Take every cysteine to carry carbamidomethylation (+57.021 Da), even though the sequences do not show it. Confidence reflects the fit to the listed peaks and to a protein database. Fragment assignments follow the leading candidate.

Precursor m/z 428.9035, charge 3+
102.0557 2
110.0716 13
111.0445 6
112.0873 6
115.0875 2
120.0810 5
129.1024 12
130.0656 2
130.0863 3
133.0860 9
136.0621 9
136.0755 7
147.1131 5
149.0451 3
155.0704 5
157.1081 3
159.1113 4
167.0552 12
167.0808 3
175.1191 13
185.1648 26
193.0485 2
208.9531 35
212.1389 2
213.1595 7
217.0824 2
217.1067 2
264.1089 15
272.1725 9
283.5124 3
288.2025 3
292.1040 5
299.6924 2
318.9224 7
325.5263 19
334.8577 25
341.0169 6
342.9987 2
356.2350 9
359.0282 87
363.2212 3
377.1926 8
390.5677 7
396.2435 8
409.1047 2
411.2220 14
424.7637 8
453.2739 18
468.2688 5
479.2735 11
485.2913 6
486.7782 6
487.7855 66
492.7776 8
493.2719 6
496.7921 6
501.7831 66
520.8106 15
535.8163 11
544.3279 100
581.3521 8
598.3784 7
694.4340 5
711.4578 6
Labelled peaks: 175.1191 y1 +R; 272.1725 y2 +P; 485.2913 y4 +GR; 598.3784 y5 +L; 299.6924 y5++; 711.4578 y6 +L; 356.2350 y6++; 424.7637 y7++ +H; 453.2739 y8++ +G; 213.1595 b2 +VL; 157.1081 y1-H2O; 468.2688 y4-NH3; 581.3521 y5-NH3; 694.4340 y6-NH3; 487.7855 y9-H3PO4++; 544.3279 y10-H3PO4++; 185.1648 a2; 396.2435 parent-H3PO4+++; 110.0716 Imm-H; 112.0873 Imm-R-NH3
Rank 1: VLS[Phospho]GHLLGRPR, 0.99
Modified residues: phosphorylation on S3
Chemical formula: C53H94N19O16P
Calculated mass: 1283.6864 Da
Error: +1.8 ppm
Organism: Homo sapiens

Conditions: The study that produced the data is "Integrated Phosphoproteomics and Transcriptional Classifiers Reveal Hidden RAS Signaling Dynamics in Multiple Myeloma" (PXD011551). Organism(s): Homo sapiens. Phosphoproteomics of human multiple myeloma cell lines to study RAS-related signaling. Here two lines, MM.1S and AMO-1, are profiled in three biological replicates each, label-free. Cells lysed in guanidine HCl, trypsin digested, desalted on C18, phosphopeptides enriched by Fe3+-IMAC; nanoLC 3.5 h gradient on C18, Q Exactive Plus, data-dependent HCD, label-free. The sample: health: multiple myeloma; strain: AMO-1; extract: phosphopeptide enrichment (Fe3+-IMAC). The proteins were cleaved with trypsin. Spectra were recorded on Q Exactive Plus using HCD fragmentation.